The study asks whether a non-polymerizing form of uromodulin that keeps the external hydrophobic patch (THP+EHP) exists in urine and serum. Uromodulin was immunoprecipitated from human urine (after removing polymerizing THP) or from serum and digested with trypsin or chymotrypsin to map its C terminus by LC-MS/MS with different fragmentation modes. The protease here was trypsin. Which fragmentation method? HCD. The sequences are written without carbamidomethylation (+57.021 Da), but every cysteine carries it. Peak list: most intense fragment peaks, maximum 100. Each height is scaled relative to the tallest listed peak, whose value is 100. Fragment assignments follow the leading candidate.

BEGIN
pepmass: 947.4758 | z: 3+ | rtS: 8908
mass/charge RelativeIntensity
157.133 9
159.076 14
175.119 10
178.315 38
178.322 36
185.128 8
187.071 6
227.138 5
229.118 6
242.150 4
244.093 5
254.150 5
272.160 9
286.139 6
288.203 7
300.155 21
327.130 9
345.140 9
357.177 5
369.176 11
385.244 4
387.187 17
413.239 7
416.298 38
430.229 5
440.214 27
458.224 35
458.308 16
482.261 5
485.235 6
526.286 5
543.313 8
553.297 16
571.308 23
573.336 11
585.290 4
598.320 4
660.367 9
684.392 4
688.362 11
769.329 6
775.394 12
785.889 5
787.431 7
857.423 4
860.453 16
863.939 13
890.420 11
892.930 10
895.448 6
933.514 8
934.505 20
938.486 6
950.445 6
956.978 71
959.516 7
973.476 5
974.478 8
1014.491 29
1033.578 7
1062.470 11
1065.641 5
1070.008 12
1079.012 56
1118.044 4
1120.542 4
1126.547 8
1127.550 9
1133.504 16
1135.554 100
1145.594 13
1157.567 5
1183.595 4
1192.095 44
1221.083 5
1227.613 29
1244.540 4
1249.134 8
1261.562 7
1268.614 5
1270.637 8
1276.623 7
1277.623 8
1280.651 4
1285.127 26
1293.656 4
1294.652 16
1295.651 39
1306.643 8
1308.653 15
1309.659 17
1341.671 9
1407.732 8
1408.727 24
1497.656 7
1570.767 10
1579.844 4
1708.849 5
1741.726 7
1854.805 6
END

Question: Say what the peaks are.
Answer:
416.30 y3
660.37 y5
775.39 y6
890.42 y7
1062.47 y9
1133.50 y10
1261.56 y11
1570.77 y14
785.89 y14^2
863.94 y15^2
956.98 y16^2
1014.49 y17^2
1079.01 y18^2
1135.55 y19^2
1192.10 y20^2
1227.61 y21^2
1285.13 y22^2
1341.67 y23^2
159.08 b2
272.16 b3
387.19 b4
458.22 b5
571.31 b6
684.39 b7
1270.64 b11
1579.84 b14
1244.54 y11-NH3
1708.85 y15-H2O
1070.01 y18-H2O^2
1126.55 y19-H2O^2
1276.62 y22-NH3^2
254.15 b3-H2O
369.18 b4-H2O
440.21 b5-H2O
553.30 b6-H2O
430.23 a5
543.31 a6
157.13 internal-AL-CO
185.13 internal-AL
187.07 internal-DA
229.12 internal-LD
244.09 internal-AGD
300.16 internal-ALD
413.24 internal-LDAL

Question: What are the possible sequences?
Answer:
#1 SALDALLEDWRPLVQAGDDDEDIRK (prob. 99%)

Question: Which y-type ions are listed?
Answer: y3, y5, y6, y7, y9, y10, y11, y14, y15, y16, y17, y18, y19, y20, y21, y22 and y23.

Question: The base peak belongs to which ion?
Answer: mz=1135.554; ion=y19^2; description=the last 19 residues (LEDWRPLVQAGDDDEDIRK), charge 2+